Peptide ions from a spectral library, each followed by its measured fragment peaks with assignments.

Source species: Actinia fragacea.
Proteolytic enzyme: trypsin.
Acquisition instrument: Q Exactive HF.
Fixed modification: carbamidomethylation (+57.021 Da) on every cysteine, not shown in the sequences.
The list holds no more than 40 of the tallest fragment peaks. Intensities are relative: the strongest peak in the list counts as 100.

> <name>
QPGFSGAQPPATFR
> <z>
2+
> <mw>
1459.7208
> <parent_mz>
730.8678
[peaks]
{101.071, 16} [a1]
{120.081, 15} [Imm-F]
{129.102, 6}
{136.075, 12}
{173.128, 16}
{175.119, 9} [y1]
{177.102, 25}
{201.123, 7}
{203.102, 9}
{208.107, 18} [b2-H2O]
{209.092, 6} [b2-NH3]
{215.138, 8}
{243.134, 7}
{274.120, 14}
{283.143, 10} [b3]
{302.097, 24}
{307.106, 23}
{311.138, 17}
{329.196, 11}
{385.186, 18}
{413.180, 17} [b4-NH3]
{415.181, 27}
{466.250, 11}
{539.227, 6}
{579.336, 7}
{591.322, 8} [y5]
{632.328, 9}
{671.352, 7} [y6-NH3]
{688.375, 65} [y6]
{721.860, 100} [prec-H2O^2+]
{755.348, 6} [b8-H2O]
{799.413, 6} [y7-NH3]
{816.434, 11} [y7]
{887.471, 7} [y8]
{888.543, 22}
{934.464, 7}
{944.492, 28} [y9]
{1031.525, 25} [y10]
{1160.575, 8} [y11-H2O]
{1235.614, 16} [y12]
Chance of being right: 0.99

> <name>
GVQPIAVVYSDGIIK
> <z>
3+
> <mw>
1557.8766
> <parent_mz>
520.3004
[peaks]
{101.071, 20} [Imm-Q]
{120.081, 65}
{129.102, 57} [a2]
{130.086, 12} [y1-NH3]
{136.076, 51} [Imm-Y]
{147.113, 24} [y1]
{157.096, 10} [b2]
{167.055, 55}
{168.055, 9}
{177.102, 14}
{183.149, 15}
{199.181, 8}
{211.144, 10}
{239.095, 12}
{244.092, 9}
{246.127, 16}
{246.181, 23}
{260.197, 14} [y2]
{274.121, 35}
{282.181, 12} [internal PIA]
{285.156, 10} [b3]
{299.061, 100}
{301.059, 24}
{303.790, 12}
{344.976, 9}
{345.975, 20}
{346.973, 9}
{359.028, 11}
{360.028, 17}
{373.190, 8}
{374.192, 27}
{381.249, 10} [internal PIAV]
{393.212, 9}
{416.035, 26}
{503.270, 12}
{632.360, 24} [y6]
{665.397, 12} [b7]
{720.388, 12}
{795.419, 34} [y7]
{894.491, 19} [y8]
Chance of being right: 0.99